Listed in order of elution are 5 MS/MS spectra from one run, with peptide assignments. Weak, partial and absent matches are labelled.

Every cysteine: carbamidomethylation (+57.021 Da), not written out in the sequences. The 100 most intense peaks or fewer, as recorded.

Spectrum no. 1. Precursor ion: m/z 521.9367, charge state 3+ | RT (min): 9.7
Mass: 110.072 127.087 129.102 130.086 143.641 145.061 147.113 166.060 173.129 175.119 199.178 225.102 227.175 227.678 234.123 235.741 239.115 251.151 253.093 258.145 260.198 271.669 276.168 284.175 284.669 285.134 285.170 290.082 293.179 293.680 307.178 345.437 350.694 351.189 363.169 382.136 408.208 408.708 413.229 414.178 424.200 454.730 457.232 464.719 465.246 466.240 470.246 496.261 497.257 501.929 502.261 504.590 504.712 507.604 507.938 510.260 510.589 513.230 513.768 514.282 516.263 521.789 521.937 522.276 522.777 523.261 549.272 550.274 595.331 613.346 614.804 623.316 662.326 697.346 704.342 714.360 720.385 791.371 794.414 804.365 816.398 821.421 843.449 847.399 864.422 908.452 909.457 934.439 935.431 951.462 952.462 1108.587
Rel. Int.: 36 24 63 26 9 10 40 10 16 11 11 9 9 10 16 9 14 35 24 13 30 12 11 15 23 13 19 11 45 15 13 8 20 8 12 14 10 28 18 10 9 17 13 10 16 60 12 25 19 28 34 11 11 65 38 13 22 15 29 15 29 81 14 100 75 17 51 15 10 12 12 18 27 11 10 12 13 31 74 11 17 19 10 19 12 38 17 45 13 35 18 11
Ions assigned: 110.072 is immonium H; 129.102 is y1-H2O+; 130.086 is y1-NH3+; 147.113 is y1+; 260.198 is y2+; 276.168 is b2+; 307.178 is b5++; 350.694 is b6++; 413.229 is b3+; 424.200 is y7-NH3++; 496.261 is b4-H2O+; 497.257 is b4-NH3+; 514.282 is b4+; 516.263 is precursor-NH3+++; 521.937 is precursor+++; 549.272 is y4+; 550.274 is y4+ isotope; 595.331 is b5-H2O+; 613.346 is b5+; 720.385 is y5+; 847.399 is y7-NH3+; 864.422 is y7+; 934.439 is y8-NH3+; 951.462 is y8+; 952.462 is y8+ isotope
Putative peptide: KFHTVSGSK[+43.0058]CEIK
Match confidence: 0.90
Modified residues: carbamylation on K9 | Share of listed intensity explained: 29% | Bond coverage: 9 of 12 | Source protein: Heterogeneous nuclear ribonucleoprotein A/B (HNRNPAB, Q99729) | Precursor neutral mass: 1562.788 Da | Residues whose order the peaks leave open: K1-F2, G7-S8, C10-E11

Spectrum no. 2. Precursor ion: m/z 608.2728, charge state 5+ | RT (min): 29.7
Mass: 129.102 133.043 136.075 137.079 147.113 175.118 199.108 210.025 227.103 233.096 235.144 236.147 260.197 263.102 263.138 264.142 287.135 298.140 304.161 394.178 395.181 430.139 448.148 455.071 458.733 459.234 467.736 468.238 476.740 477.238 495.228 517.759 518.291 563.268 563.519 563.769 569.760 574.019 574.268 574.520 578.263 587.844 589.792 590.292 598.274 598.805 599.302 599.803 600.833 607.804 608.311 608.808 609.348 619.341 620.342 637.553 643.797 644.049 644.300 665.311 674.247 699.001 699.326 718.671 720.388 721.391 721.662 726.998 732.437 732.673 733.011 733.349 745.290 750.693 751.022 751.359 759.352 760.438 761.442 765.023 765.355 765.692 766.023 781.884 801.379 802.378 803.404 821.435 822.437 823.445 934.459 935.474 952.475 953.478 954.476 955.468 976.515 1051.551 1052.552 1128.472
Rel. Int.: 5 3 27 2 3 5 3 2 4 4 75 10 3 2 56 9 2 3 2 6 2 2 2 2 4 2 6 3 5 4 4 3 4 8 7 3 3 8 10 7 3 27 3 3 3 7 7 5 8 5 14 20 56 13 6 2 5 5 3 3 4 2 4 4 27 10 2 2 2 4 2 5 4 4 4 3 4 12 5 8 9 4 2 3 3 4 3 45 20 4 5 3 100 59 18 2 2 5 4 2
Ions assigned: 133.043 is immonium C(cam); 175.118 is y1+; 287.135 is y2-NH3+; 304.161 is y2+; 430.139 is b4-H2O+; 448.148 is b4+; 598.274 is y9++; 665.311 is y5+; 674.247 is b6+; 699.001 is y16+++; 732.673 is y17+++; 733.011 is y17+++ isotope; 733.349 is y11++; 745.290 is b7+; 765.023 is y18+++; 765.355 is y18+++ isotope; 765.692 is y18+++ 2nd isotope; 766.023 is y18+++ 3rd isotope; 781.884 is y12++
Putative peptide: EGTCPEAPTDECKPVK[+43.0058]WCALSHHER
Match confidence: 0.40
Precursor neutral mass: 3036.328 Da

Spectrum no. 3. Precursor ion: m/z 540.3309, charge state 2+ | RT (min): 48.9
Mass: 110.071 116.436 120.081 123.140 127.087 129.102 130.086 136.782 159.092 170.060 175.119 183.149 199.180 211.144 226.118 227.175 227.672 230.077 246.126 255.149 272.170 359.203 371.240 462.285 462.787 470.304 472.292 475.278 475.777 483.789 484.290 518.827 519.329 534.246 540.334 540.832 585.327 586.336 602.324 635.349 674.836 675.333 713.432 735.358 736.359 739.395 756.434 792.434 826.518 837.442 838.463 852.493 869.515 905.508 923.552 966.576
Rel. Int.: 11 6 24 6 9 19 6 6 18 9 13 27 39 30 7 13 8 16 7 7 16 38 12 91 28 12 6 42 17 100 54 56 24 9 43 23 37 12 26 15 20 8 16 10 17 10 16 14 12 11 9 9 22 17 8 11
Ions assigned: 175.119 is y1+; 183.149 is a2+; 211.144 is b2+; 255.149 is y2-NH3+; 272.170 is y2+; 371.240 is y3+; 470.304 is y4+; 475.278 is y8-NH3++; 475.777 is y8-NH3++ isotope; 483.789 is y8++; 484.290 is y8++ isotope; 540.334 is precursor++; 540.832 is precursor++ isotope; 585.327 is y5+; 586.336 is y5+ isotope; 739.395 is y6-NH3+; 756.434 is y6+; 852.493 is y7-NH3+; 869.515 is y7+; 966.576 is y8+
Putative peptide: IPLK[+43.0058]DVVPR
Match confidence: 0.90
Modified residues: carbamylation on K4 | Share of listed intensity explained: 44% | Bond coverage: 8 of 8 | Source protein: Tyrosine-protein kinase CSK (CSK, P41240) | Precursor neutral mass: 1078.647 Da | Residues whose order the peaks leave open: none

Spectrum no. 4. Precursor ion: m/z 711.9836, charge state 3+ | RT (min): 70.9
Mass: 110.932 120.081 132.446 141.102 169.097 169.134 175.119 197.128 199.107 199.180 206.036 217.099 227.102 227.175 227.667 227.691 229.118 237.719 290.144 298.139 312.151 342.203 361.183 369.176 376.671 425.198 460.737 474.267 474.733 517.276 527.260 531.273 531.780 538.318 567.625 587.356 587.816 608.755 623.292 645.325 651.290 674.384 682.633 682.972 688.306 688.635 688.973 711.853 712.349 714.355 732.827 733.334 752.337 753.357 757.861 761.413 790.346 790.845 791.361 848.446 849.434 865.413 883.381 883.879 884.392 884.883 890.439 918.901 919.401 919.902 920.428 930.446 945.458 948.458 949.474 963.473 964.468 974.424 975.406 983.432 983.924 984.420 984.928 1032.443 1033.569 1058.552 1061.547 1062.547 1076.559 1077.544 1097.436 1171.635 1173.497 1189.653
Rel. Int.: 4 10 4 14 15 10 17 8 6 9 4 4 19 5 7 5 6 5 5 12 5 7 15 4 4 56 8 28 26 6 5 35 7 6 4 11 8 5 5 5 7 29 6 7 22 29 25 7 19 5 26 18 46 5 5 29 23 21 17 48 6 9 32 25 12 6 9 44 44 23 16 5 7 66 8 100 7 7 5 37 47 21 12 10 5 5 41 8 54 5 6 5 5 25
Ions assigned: none made
Putative peptide: unknown
Precursor neutral mass: 2132.929 Da

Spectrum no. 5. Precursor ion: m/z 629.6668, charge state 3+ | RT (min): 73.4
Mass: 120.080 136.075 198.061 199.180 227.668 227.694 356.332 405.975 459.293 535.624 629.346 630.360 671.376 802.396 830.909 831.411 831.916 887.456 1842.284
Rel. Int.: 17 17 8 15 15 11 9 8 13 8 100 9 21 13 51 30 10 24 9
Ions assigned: 199.180 is a2+; 459.293 is y5+; 671.376 is y7+; 802.396 is y16++; 830.909 is y17++; 831.411 is y17++ isotope; 831.916 is y17++ 2nd isotope; 887.456 is b9+
Putative peptide: LLGPDAAINLTDPDGALAK with a sodium ion in place of a proton (+21.982 Da); the site is not settled
Match confidence: 0.40
Precursor neutral mass: 1885.979 Da

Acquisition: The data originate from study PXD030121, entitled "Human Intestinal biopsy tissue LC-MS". Species sampled: Homo sapiens. Sample conditions: material: colon biopsy tissue; clinical group: severe ulcerative colitis; treatment: none (no infliximab history). The protease here was trypsin. The instrument was Orbitrap Exploris 480, and the fragmentation method was HCD.